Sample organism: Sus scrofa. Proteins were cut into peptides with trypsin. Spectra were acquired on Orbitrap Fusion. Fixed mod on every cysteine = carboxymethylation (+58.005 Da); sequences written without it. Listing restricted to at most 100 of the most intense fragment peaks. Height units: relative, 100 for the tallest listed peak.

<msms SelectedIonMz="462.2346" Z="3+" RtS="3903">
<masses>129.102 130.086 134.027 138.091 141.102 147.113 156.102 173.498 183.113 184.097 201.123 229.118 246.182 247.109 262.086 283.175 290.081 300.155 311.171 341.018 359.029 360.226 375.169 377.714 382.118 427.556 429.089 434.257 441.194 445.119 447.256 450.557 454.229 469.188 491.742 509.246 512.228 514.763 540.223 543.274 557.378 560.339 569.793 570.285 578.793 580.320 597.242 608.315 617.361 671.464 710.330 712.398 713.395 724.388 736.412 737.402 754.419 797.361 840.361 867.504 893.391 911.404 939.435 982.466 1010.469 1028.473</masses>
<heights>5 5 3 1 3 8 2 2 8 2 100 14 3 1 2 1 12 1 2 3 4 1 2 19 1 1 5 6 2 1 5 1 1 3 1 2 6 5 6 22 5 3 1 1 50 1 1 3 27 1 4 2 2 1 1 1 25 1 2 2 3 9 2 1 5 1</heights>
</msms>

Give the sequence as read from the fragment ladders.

The precursor ion (m/z 462.2346, charge 3+) has a neutral mass of 1383.682 Da.

Take water plus a proton (19.018) as the start and read the y series from the C-terminus:
y1 147.113: +128.095 = K
y2 246.182: +99.069 = V
y3 360.226: +114.044 = N
y4 447.256: +87.030 = S
y5 560.339: +113.083 = L/I
y6 617.361: +57.022 = G
y7 754.419: +137.058 = H
y8 867.504: +113.085 = L/I
The last y ion falls 517.19 short of MH+, which corresponds to residues not identified by this step

From the N-terminus, the b series, with one proton (1.007) as its origin:
b2 229.118: +228.111 = possibly D + L/I, or E + V, or M + P
b3 300.155: +71.037 = A

Across the two ladders, b 300.155 to the complement of y 867.504: 218.04 = possibly C(+58.01) + G

These steps get as far as [228.111]A[218.04]LHGLSNVK, leaving the gaps open. Each L may be isoleucine.

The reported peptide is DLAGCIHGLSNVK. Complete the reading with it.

228.111 = DL (calculated 228.111)
218.04 = GC(+58.01) (calculated 218.036)
Its calculated mass is 1383.682 Da, and the precursor gives 1383.682.

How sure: confident
Annotation: 147.11 = y(1) +K, 246.18 = y(2) +V, 360.23 = y(3) +N, 447.26 = y(4) +S, 560.34 = y(5) +L, 617.36 = y(6) +G, 754.42 = y(7) +H, 377.71 = y(7)++, 867.50 = y(8) +I, 434.26 = y(8)++, 514.76 = y(9)++ +C, 543.27 = y(10)++ +G, 578.79 = y(11)++ +A, 229.12 = b(2) +DL, 300.16 = b(3) +A, 129.10 = y(1)-H2O, 130.09 = y(1)-NH3, 736.41 = y(7)-H2O, 569.79 = y(11)-H2O++, 201.12 = a(2), 290.08 = internal AGC, 469.19 = internal GCIH